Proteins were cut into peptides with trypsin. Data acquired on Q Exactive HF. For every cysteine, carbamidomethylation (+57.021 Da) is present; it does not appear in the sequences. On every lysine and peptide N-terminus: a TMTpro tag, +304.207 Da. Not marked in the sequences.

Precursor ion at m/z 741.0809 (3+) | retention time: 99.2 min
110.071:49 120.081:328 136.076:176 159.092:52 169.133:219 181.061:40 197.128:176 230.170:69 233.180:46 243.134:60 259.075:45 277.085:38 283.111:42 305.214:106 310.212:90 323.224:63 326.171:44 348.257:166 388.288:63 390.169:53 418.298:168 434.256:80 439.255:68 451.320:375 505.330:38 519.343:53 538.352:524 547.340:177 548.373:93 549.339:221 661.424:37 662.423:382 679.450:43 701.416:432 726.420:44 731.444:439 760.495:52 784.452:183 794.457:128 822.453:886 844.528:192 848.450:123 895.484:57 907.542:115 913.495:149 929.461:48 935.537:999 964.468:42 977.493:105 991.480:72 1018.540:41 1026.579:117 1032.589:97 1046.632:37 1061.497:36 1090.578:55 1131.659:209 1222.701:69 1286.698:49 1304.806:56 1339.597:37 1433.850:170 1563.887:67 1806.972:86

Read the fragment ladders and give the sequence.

Charge 3+ and m/z 741.0809 put the neutral mass of the precursor at 2220.221 Da.

y ladder, starting at 19.018 for water plus a proton, read from the C-terminus:
y1 451.320: +432.302 = K(+304.21)
y2 538.352: +87.032 = S
y3 701.416: +163.064 = Y
y4 848.450: +147.034 = M(+15.99)
y5 977.493: +129.043 = E
y6 1090.578: +113.085 = L/I
y8 1286.698: +196.120 = perhaps P + V (order unknown)
Difference between MH+ and the last y ion: 934.53 = a stretch of undetermined residues

We read the b series from the N-terminus, starting from a proton (1.007):
b1 418.298: +417.291 = L/I with the terminal +304.21
b2 549.339: +131.041 = M
b3 662.423: +113.084 = L/I
b4 822.453: +160.030 = C(+57.02)
b5 935.537: +113.084 = L/I
b6 1032.589: +97.052 = P
b7 1131.659: +99.070 = V

The peptide that matches is LMLCLPVLEM(ox)YSK, with a calculated mass of 2220.222 Da. Telling L from I takes more than these masses.

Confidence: 99%
Assigned peaks:
b5	935.537
b4	822.453
y2	538.352
y3	701.416
b3	662.423
y1	451.320
b2	549.339
PV-CO internal	169.133
b7	1131.659
y4-CH4SO	784.452
PV internal	197.128
imm. Y	136.076
b1	418.298
y5-CH4SO	913.495
a4	794.457
y4	848.450
y6-CH4SO	1026.579
a5	907.542
tag ion	305.214
y5	977.493
b6	1032.589
LPV internal	310.212
y8-CH4SO	1222.701
PVLE internal	439.255
LE internal	243.134
y6	1090.578
LEM(ox) internal	390.169
y8	1286.698
EM(ox)-H2O internal	259.075
EM(ox) internal	277.085